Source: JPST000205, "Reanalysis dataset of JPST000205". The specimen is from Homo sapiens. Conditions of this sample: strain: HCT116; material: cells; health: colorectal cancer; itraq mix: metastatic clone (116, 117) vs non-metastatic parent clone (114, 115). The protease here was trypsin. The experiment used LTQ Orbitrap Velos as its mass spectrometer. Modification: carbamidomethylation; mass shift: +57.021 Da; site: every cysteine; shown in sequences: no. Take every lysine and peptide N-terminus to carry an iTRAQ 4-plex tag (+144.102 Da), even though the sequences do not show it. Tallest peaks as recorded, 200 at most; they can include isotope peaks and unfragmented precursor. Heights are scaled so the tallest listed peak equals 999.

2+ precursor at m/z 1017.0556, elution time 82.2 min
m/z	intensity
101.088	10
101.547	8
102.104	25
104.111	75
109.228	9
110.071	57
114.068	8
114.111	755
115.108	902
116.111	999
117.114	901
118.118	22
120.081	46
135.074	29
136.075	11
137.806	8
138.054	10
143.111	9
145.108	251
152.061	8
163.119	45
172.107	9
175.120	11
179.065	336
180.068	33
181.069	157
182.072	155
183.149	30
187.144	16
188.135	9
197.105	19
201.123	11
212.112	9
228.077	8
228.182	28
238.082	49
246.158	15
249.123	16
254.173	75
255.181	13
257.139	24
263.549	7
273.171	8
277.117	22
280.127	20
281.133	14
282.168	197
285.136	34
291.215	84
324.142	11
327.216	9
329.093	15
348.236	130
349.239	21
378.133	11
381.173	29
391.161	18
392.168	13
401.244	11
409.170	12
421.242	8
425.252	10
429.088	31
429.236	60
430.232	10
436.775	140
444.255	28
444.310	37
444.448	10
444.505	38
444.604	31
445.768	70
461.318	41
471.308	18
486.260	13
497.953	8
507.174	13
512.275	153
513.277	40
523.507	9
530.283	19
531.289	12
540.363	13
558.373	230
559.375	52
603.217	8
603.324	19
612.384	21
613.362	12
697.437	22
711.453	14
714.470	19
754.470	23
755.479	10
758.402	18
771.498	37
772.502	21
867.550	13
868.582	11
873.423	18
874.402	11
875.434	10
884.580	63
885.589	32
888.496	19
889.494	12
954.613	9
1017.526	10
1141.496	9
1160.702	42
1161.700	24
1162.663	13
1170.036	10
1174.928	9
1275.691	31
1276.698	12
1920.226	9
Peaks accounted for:
imm. H: 110.071
reporter: 114.111
reporter: 115.108
reporter: 116.111
reporter: 117.114
reporter iso1: 118.118
imm. F: 120.081
whole tag: 145.108
internal-FT: 249.123
a1: 254.173
a1 iso1: 255.181
internal-FE: 277.117
b1: 282.168
y1: 291.215
internal-IGR: 327.216
y2: 348.236
y2 iso1: 349.239
internal-DDF: 378.133
a2: 401.244
b2: 429.236
b2 iso1: 430.232
y3: 461.318
internal-DDFE: 507.174
b3-H2O: 512.275
b3-H2O iso1: 513.277
b3: 530.283
b3 iso1: 531.289
y4-H2O: 540.363
y4: 558.373
y4 iso1: 559.375
y5: 714.470
y6-NH3: 754.470
y6-NH3 iso1: 755.479
b5: 758.402
y6: 771.498
y6 iso1: 772.502
y7-NH3: 867.550
b6: 873.423
y7: 884.580
y7 iso1: 885.589
y9: 1160.702
y9 iso1: 1161.700
Call: HFTIDDFEIGRPLGK
P(correct): 0.99
Calculated monoisotopic mass: 2032.0985 Da
Precursor mass error: -0.9 ppm
Explained intensity: 73%
Cleavages seen: 12 of 14
Stretches of unproven order: I4-D5, F7-E8